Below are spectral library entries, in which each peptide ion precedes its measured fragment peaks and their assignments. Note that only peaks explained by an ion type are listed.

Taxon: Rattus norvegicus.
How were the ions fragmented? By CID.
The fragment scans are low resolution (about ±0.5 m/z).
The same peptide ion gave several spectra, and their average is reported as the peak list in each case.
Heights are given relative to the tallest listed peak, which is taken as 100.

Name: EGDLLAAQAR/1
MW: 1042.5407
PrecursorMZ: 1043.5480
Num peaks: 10
510.20 3 b5-H2O
581.20 3 b6-H2O
629.40 2 y6
742.50 100 y7
743.50 21 y7 M+1
857.60 6 y8
858.60 1 y8 M+1
914.60 23 y9
915.60 6 y9 M+1
1025.60 91 precursor-H2O
Confidence: 99%

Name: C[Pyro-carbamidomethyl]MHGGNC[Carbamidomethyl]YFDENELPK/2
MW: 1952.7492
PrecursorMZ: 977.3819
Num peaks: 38
357.30 8 y3
412.10 15 b3
469.20 10 y4-NH3 or b4
600.40 13 y5
640.20 21 b6
711.40 11 y6-H2O
729.40 43 y6
730.40 13 y6 M+1
800.10 27 b7
840.60 40 y14++
844.40 31 y7
845.40 11 y7 M+1
946.10 10 b8-NH3
963.20 28 b8
964.20 11 b8 M+1
1110.30 31 b9
1111.30 18 b9 M+1
1154.50 26 y9
1155.50 12 y9 M+1
1225.30 64 b10
1226.30 36 b10 M+1
1314.50 17 y10
1315.50 10 y10 M+1
1354.30 23 b11
1355.30 14 b11 M+1
1428.50 9 y11
1468.40 9 b12
1469.40 9 b12 M+1
1485.50 15 y12
1486.50 10 y12 M+1
1542.60 39 y13
1543.60 29 y13 M+1
1597.40 33 b13
1598.40 25 b13 M+1
1693.50 20 b14-NH3
1694.50 15 b14-NH3 M+1
1710.50 100 b14
1711.50 76 b14 M+1
Confidence: 99%

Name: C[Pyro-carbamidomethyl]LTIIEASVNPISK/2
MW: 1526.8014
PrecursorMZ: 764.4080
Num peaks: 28
357.80 3 b3
444.20 15 y4
445.10 2 y4 M+1
470.80 15 b4
558.20 100 y5
559.20 21 y5 M+1
583.90 13 b5
584.80 6 b5 M+1
657.20 27 y6
658.30 7 y6 M+1
713.00 14 b6
713.90 6 b6 M+1
744.10 29 y7
745.20 10 y7 M+1
755.30 7 precursor-H2O++
784.00 28 b7
785.10 10 b7 M+1
797.20 3 y8-H2O
815.30 20 y8
853.10 10 b8-H2O
871.00 18 b8
926.10 4 y9-H2O
944.30 15 y9
1057.40 17 y10
1058.40 9 y10 M+1
1084.20 3 b10
1294.20 9 b12
1295.10 8 b12 M+1
Confidence: 99%

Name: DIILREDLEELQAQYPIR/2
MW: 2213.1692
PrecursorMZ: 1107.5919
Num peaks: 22
740.50 8 b6
741.60 3 b6 M+1
747.40 4 y6
838.50 4 b7-NH3
855.50 31 b7
856.60 12 b7 M+1
875.60 4 y7
988.60 13 y8
989.60 6 y8 M+1
1050.40 100 y17++
1069.60 4 a9
1079.50 22 b9-H2O
1097.50 12 b9
1098.90 23 precursor-H2O++
1226.50 9 b10
1227.60 5 b10 M+1
1246.60 4 y10
1359.70 33 y11
1360.80 21 y11 M+1
1666.80 3 b14
1829.80 4 b15
1830.90 4 b15 M+1
Confidence: 99%